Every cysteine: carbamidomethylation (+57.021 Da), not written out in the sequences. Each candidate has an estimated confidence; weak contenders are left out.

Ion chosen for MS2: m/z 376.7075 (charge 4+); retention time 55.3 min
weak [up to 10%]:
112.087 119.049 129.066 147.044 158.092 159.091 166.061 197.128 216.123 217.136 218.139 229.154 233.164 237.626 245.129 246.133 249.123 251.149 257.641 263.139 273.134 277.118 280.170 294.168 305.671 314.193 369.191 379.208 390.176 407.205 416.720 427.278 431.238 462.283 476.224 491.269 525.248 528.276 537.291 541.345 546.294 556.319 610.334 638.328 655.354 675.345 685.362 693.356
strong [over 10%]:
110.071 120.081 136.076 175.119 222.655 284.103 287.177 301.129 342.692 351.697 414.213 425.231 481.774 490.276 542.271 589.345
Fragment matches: 175.12 (y1 +R), 222.66 (y3^2+ +LR), 287.18 (y4^2+ +E), 351.70 (y5^2+ +E), 425.23 (y6^2+ +F), 481.77 (y7^2+ +L), 301.13 (b2 +YH), 414.21 (b3 +L), 542.27 (b4 +Q), 655.35 (b5 +L), 158.09 (y1-17), 314.19 (y2-17), 427.28 (y3-17), 556.32 (y4-17), 685.36 (y5-17), 342.69 (y5-18^2+), 416.72 (y6-17^2+), 537.29 (y8-17^2+), 525.25 (b4-17), 638.33 (b5-17), 273.13 (a2), 249.12 (int FE-28), 251.15 (int HL), 277.12 (int FE), 379.21 (int HLQ), 528.28 (int EELR), 110.07 (Imm-H), 112.09 (Imm-R-17), 120.08 (Imm-F), 136.08 (Imm-Y)
Best candidate: YHLQLFEELRR
Probability correct: 0.99
Alternatives: none
PTMs: none
Elemental formula: C69H106N20O18
Calculated monoisotopic mass: 1502.7994 Da
Bonds covered: 8 of 10
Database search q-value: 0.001
Observed mass: 1502.801 Da
Specificity: one end was not made by the enzyme
Order not shown by the fragments: Y1-H2, L9-R10

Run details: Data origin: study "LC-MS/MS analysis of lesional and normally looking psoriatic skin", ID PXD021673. Sample: Homo sapiens. Sample conditions: material: healthy skin; clinical group: healthy volunteer. The proteins underwent trypsin digestion. Acquisition details: instrument Q Exactive, fragmentation HCD.